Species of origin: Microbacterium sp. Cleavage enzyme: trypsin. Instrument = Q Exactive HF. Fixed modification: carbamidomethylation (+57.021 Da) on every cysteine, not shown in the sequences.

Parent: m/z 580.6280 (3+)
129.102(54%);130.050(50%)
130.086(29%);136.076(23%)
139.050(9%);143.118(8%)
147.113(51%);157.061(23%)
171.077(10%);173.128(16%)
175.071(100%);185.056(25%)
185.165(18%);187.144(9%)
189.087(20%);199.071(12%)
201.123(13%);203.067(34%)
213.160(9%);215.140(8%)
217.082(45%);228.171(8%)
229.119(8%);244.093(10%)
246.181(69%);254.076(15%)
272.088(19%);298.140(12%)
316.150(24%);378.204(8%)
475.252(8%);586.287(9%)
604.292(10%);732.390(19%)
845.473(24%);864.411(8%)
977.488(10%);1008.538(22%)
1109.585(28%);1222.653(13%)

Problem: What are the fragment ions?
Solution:
| m/z | ion |
|---|---|
| 147.113 | y1 +K |
| 246.181 | y2 +V |
| 475.252 | y4 +ND |
| 604.292 | y5 +E |
| 732.390 | y6 +K |
| 845.473 | y7 +I |
| 1008.538 | y8 +Y |
| 1109.585 | y9 +T |
| 203.067 | b2 +DS |
| 129.102 | y1-H2O |
| 130.086 | y1-NH3 |
| 228.171 | y2-H2O |
| 586.287 | y5-H2O |
| 185.056 | b2-H2O |
| 272.088 | b3-H2O |
| 175.071 | a2 |
| 185.165 | internal VL-CO |
| 187.144 | internal LT-CO |
| 189.087 | internal SE-CO |
| 199.071 | internal SE-H2O |
| 201.123 | internal EV-CO |
| 213.160 | internal VL |
| 215.140 | internal LT |
| 217.082 | internal SE |
| 229.119 | internal EV |
| 244.093 | internal EN |
| 298.140 | internal SEV-H2O |
| 316.150 | internal SEV |
| 378.204 | internal LTY |
| 136.076 | immonium Y |

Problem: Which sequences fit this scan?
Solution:
- DSSEVLTYIKENDVK, 99%

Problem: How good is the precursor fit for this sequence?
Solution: Since the calculated m/z is 580.6281, the error works out to -0.2 ppm.

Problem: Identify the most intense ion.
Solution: At m/z 175.071 the ion is a2, which denotes the first 2 residues (DS), charge 1+, minus CO.